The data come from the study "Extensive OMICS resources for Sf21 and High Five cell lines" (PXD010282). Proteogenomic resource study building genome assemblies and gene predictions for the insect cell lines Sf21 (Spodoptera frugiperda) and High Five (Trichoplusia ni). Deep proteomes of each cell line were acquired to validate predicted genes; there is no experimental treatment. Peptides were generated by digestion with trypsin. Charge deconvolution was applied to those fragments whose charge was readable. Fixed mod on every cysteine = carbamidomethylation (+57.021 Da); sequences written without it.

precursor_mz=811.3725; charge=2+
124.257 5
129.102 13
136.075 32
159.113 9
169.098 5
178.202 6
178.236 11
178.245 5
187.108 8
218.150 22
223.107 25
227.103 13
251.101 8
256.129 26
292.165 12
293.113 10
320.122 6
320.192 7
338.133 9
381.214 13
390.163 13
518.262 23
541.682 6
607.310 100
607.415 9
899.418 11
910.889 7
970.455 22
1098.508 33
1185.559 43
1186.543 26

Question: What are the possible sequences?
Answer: VSSYSGAAYEPEYKA (near certain)

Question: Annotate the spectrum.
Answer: [(218.150, "y2"), (381.214, "y3"), (607.310, "y5"), (899.418, "y7"), (970.455, "y8"), (1098.508, "y10"), (187.108, "b2"), (169.098, "b2-H2O"), (256.129, "b3-H2O"), (159.113, "a2"), (227.103, "int EP"), (292.165, "int YK"), (293.113, "int YE"), (320.122, "int SSY-H2O"), (338.133, "int SSY"), (518.262, "int PEYK"), (136.075, "Y immonium")]

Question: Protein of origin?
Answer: Protein lingerer-like (LOC113503108, A0A7E5WKS7, Trichoplusia ni), residues 818 to 832.

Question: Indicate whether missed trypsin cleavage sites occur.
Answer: The chain stayed uncut after K14, which makes 1.

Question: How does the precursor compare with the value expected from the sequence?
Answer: Error -0.2 ppm vs. calculated m/z 811.3727.